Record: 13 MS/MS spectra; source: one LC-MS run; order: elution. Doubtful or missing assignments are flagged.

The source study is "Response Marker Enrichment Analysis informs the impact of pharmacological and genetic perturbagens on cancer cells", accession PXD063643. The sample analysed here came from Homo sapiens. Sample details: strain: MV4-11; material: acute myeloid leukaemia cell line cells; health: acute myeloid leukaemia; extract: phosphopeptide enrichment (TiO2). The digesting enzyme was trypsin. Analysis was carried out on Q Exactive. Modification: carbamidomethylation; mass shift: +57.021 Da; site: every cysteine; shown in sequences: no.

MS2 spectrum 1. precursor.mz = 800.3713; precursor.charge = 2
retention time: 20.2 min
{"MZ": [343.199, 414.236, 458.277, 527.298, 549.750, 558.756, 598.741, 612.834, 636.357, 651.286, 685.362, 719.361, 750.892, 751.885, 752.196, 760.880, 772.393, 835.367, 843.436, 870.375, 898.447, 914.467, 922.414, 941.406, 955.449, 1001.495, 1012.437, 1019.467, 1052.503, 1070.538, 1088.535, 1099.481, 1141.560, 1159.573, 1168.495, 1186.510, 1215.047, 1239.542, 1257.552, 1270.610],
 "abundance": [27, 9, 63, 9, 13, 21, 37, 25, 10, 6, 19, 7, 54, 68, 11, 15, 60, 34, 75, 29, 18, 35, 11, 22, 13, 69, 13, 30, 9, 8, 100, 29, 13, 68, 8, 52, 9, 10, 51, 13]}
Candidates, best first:
#1 TLQASSAASSAS(+79.97)PVSR: 0.90
#2 TLQASSAASS(+79.97)ASPVSR: 0.05
Cleavages seen: 8 of 15
Protein: DNA repair protein XRCC1 (XRCC1, P18887)
Protein's organism: Homo sapiens
Observed mass: 1598.728 Da
Fragment assignments for the first candidate: 1088.54: y12-H3PO4, 843.44: y9-H3PO4, 1001.50: y11-H3PO4, 1159.57: y13-H3PO4, 458.28: y4, 772.39: y8-H3PO4, 1186.51: y12, 1257.55: y13, 914.47: y10-H3PO4, 870.38: y8, 1099.48: y11, 343.20: b3, 941.41: y9, 685.36: y7-H3PO4, 1012.44: y10, 1141.56: b13-H3PO4, 1239.54: b13, 527.30: y5-H3PO4, 414.24: b4, 1168.50: y12-H2O

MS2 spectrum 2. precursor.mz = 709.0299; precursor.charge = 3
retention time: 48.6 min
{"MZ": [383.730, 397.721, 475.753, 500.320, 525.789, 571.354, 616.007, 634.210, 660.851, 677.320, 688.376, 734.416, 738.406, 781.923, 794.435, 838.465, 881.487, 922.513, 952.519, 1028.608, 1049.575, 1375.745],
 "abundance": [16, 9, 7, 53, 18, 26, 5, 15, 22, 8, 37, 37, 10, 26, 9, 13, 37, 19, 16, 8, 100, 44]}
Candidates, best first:
#1 PSPAISVSVS(+79.97)APAFYAPQKK: 0.85
#2 something unlisted: 0.15
Cleavages seen: 7 of 19
Protein: Zyxin (ZYX, Q15942)
Protein's organism: Homo sapiens
Observed mass: 2124.068 Da
Fragment assignments: 1049.58: y9, 500.32: y4, 1375.75: y13-H3PO4, 881.49: y7, 734.42: y6, 688.38: y13-H3PO4^2, 571.35: y5, 952.52: y8, 838.47: b9

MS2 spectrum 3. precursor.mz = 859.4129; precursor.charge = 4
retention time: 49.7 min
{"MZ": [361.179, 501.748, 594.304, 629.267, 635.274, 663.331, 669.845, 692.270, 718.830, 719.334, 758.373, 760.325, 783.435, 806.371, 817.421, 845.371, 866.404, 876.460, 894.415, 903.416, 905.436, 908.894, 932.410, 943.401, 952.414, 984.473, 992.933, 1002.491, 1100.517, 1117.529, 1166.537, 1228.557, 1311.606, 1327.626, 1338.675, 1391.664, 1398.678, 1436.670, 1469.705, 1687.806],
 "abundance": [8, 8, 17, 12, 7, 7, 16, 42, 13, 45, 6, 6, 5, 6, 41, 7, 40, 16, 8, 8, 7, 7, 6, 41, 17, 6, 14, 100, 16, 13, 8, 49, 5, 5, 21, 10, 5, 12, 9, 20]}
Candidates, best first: unassigned
Observed mass: 3433.622 Da

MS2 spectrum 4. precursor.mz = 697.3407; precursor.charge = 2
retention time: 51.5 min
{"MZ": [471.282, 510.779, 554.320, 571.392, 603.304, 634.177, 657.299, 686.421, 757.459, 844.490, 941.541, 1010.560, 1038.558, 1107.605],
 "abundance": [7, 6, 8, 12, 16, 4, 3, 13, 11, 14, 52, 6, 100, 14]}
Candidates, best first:
#1 STPS(+79.97)PSADLLGLR: 0.98
Cleavages seen: 6 of 12
Protein: AP-2 complex subunit alpha-1 (AP2A1, O95782)
Protein's organism: Homo sapiens
Observed mass: 1392.667 Da
Fragment assignments: 941.54: y9, 603.30: y11^2, 1107.61: y11-H3PO4, 844.49: y8, 686.42: y6, 571.39: y5, 757.46: y7, 554.32: y11-H3PO4^2, 471.28: y9^2, 1010.56: y10-H3PO4

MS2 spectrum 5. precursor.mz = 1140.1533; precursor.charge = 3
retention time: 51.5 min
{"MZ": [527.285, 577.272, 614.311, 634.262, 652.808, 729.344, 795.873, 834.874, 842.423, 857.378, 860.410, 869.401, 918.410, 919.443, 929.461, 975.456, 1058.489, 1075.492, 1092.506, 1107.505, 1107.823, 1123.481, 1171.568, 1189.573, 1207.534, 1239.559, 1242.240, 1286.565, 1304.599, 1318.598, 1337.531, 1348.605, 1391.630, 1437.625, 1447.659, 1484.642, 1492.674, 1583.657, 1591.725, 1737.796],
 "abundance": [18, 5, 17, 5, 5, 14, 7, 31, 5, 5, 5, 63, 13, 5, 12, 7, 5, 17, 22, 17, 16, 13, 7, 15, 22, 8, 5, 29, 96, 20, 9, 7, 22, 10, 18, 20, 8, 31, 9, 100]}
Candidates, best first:
#1 KALSEEMADTLEEGSAS(+79.97)PTSPDYSLDSPGPEK: 0.85
#2 something unlisted: 0.15
Cleavages seen: 16 of 31
Protein: SAM and SH3 domain-containing protein 3 (SASH3, O75995)
Protein's organism: Homo sapiens
Observed mass: 3417.438 Da
Fragment assignments: 1304.60: y12, 1286.57: y12-H2O, 1207.53: y11, 1391.63: y13, 1092.51: y10, 1318.60: b12, 1447.66: b13, 527.29: y5, 614.31: y6, 1107.51: p-H3PO4^3, 1075.49: y10-NH3, 1189.57: b11, 729.34: y7, 929.46: y9, 1437.63: b27-H2O^2, 1591.73: b15, 1492.67: y14, 975.46: b9, 1171.57: b11-H2O, 1058.49: b10-H2O, 860.41: b8, 842.42: y8, 652.81: y12^2

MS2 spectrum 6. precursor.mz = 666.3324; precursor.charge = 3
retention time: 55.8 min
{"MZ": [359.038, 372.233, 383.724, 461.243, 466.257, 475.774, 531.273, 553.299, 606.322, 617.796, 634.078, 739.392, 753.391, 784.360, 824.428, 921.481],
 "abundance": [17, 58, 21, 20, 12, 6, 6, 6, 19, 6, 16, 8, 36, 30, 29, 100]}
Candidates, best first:
#1 PSPAISVSVS(+79.97)APAFYAPQK: 0.80
#2 PSPAISVS(+79.97)VSAPAFYAPQK: 0.10
Protein: Zyxin (ZYX, Q15942)
Protein's organism: Homo sapiens
Observed mass: 1995.975 Da
Fragment assignments for the first candidate: 921.48: y8, 753.39: y6, 824.43: y7, 461.24: y8^2, 606.32: y5, 739.39: b8, 531.27: y10-H3PO4^2, 553.30: b6

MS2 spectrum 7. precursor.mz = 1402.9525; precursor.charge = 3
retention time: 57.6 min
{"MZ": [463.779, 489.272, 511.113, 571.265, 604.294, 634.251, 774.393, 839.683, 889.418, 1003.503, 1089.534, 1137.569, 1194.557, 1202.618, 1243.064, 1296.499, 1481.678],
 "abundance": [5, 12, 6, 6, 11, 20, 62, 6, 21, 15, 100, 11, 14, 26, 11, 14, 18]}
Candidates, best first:
#1 NSIQNQESYEDGPCTITSNKNS(+79.97)DNNLLSLDGLDNEVK as its M+1 isotope: 0.10
#2 NSIQNQESYEDGPCTITS(+79.97)NKNSDNNLLSLDGLDNEVK as its M+1 isotope: 0.10
#3 NSIQNQES(+79.97)YEDGPCTITSNKNSDNNLLSLDGLDNEVK as its M+1 isotope: 0.10
#4 NS(+79.97)IQNQESYEDGPCTITSNKNSDNNLLSLDGLDNEVK as its M+1 isotope: 0.10
#5 something unlisted: 0.60
Observed mass: 4205.836 Da (M+1 peak)
Fragment assignments for the first candidate: 1089.53: y10, 774.39: y7, 1202.62: y11, 889.42: y8, 604.29: y5, 511.11: int. NS(+79.97)DN

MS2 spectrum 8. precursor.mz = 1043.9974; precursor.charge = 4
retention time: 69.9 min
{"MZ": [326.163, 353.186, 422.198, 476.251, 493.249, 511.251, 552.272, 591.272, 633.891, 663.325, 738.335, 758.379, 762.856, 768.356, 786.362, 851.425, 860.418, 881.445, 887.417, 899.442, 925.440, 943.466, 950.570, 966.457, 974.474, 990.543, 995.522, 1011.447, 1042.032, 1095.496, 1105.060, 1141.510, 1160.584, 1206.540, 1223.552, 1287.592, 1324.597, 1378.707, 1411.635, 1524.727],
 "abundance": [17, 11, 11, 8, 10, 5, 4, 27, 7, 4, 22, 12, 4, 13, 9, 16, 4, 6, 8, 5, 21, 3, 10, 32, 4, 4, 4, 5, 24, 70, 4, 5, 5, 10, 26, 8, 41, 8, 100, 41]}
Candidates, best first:
#1 EQLSAQELM(+15.99)ESGLQIQKS(+79.97)PEPEVLSTQEDLFDQSNK as its M+1 isotope: 0.70
#2 EQLSAQELM(+15.99)ES(+79.97)GLQIQKSPEPEVLSTQEDLFDQSNK as its M+1 isotope: 0.15
Protein: TP53-binding protein 1 (TP53BP1, Q12888)
Protein's organism: Homo sapiens
Observed mass: 4171.960 Da (M+1 peak)
Fragment assignments for the first candidate: 1411.64: y12, 1095.50: y9, 1524.73: y13, 1324.60: y11, 966.46: y8, 591.27: y5, 1223.55: y10, 738.34: y6, 925.44: y16^2, 851.43: y7, 768.36: b7-H2O, 353.19: b3-H2O, 1206.54: y10-NH3, 786.36: b7, 476.25: y4, 881.45: b8-H2O, 511.25: b5-H2O, 899.44: b8, 762.86: y13^2

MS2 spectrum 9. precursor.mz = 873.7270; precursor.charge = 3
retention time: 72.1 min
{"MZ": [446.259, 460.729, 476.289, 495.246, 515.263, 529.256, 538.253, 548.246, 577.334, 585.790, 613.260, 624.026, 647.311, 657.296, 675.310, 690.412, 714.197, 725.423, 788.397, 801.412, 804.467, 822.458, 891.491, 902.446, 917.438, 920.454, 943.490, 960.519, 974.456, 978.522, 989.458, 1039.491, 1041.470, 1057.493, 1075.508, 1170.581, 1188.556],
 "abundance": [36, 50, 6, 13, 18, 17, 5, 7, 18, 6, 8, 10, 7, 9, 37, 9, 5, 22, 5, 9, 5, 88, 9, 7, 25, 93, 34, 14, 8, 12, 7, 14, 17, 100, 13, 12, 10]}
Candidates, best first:
#1 TPS(+79.97)PLVLEGTIEQSS(+79.97)PPLS(+79.97)PTTK: 0.45
#2 T(+79.97)PSPLVLEGTIEQSS(+79.97)PPLS(+79.97)PTTK: 0.20
#3 TPS(+79.97)PLVLEGTIEQS(+79.97)SPPLS(+79.97)PTTK: 0.10
#4 something unlisted: 0.25
Observed mass: 2618.159 Da
Fragment assignments for the first candidate: 1057.49: b10-H2O, 920.45: y8, 460.73: y8^2, 675.31: b6, 446.26: y4, 917.44: b8, 725.42: y7-H3PO4, 577.33: b6-H3PO4, 1075.51: b10, 1170.58: b11-H2O, 690.41: b7-H3PO4, 657.30: b6-H2O, 613.26: y5, 974.46: b9, 902.45: y8-H2O, 788.40: b7

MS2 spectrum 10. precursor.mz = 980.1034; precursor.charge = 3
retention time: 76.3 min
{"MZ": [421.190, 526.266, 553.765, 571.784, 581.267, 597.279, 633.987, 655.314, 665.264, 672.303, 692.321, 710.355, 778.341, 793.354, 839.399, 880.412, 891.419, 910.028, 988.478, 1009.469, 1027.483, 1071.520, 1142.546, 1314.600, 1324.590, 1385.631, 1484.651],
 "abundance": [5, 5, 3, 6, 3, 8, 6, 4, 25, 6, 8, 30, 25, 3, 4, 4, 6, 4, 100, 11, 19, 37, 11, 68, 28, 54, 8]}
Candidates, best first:
#1 PSPSPMIESTPMSIAGDAT(+79.97)PLLDEMDR: 0.99
Cleavages seen: 9 of 26
Protein: Transcription elongation factor SPT6 (SUPT6H, Q7KZ85)
Protein's organism: Homo sapiens
Observed mass: 2937.288 Da
Fragment assignments: 988.48: y8, 1314.60: y12-H3PO4, 1385.63: y13-H3PO4, 1071.52: y9-H3PO4, 710.36: b7, 1324.59: b13-H2O, 778.34: y6, 665.26: y5, 1027.48: b10, 1142.55: y10-H3PO4, 1009.47: b10-H2O, 597.28: b6, 571.78: y10-H3PO4^2, 891.42: y7, 421.19: y3, 839.40: b8, 655.31: int. PSPMIE

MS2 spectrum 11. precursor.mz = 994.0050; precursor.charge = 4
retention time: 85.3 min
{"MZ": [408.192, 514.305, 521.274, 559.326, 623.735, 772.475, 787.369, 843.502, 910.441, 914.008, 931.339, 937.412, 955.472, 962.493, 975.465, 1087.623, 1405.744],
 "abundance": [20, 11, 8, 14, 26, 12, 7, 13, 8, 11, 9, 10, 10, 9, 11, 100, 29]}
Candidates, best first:
#1 YLMLPAPM(+15.99)LGSAETPPPVPAPGS(+79.97)PVSGSSPFATQVGVIR as its M+1 isotope: 0.30
#2 YLMLPAPM(+15.99)LGSAET(+79.97)PPPVPAPGSPVSGSSPFATQVGVIR as its M+1 isotope: 0.20
#3 YLMLPAPM(+15.99)LGS(+79.97)AETPPPVPAPGSPVSGSSPFATQVGVIR as its M+1 isotope: 0.05
#4 something unlisted: 0.45
Observed mass: 3971.991 Da (M+1 peak)
Fragment assignments for the first candidate: 1087.62: y10, 1405.74: y14, 408.19: b3, 559.33: int. PPPVPA, 843.50: y8, 772.48: y7, 521.27: b4

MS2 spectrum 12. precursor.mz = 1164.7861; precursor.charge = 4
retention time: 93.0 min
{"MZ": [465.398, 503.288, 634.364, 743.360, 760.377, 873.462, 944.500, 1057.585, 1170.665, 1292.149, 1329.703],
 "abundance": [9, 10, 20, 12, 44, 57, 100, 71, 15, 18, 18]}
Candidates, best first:
#1 EFLEPDS(+79.97)WETLDQQQFFTEEELKEYENIIALQENELK as its M+1 isotope: 0.20
#2 EFLEPDSWETLDQQQFFT(+79.97)EEELKEYENIIALQENELK as its M+1 isotope: 0.10
#3 EFLEPDSWET(+79.97)LDQQQFFTEEELKEYENIIALQENELK as its M+1 isotope: 0.10
#4 EFLEPDS(+79.97)WETLDQQQFFTEEELKEYEN(+0.98)IIALQENELK: 0.10
#5 something unlisted: 0.50
Observed mass: 4655.115 Da (M+1 peak)
Fragment assignments for the first candidate: 944.50: y8, 1057.59: y9, 873.46: y7, 760.38: y6, 1170.67: y10, 743.36: y6-NH3

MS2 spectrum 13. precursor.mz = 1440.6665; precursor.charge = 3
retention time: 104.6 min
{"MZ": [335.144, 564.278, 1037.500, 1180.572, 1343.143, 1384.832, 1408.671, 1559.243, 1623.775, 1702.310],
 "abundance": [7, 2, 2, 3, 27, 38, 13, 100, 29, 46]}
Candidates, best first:
#1 S(+79.97)PPVGSGPASGVEPTSFPVESEAVMEDVLRPLEQALEDCR as its M+1 isotope: 0.40
#2 SPPVGS(+79.97)GPASGVEPTSFPVESEAVMEDVLRPLEQALEDCR as its M+1 isotope: 0.10
#3 SPPVGSGPAS(+79.97)GVEPTSFPVESEAVMEDVLRPLEQALEDCR as its M+1 isotope: 0.10
#4 something unlisted: 0.40
Observed mass: 4318.978 Da (M+1 peak)
Fragment assignments for the first candidate: 1559.24: y27^2, 1623.78: y28^2, 1343.14: y23^2, 335.14: y2, 1180.57: y20^2, 564.28: b7-H3PO4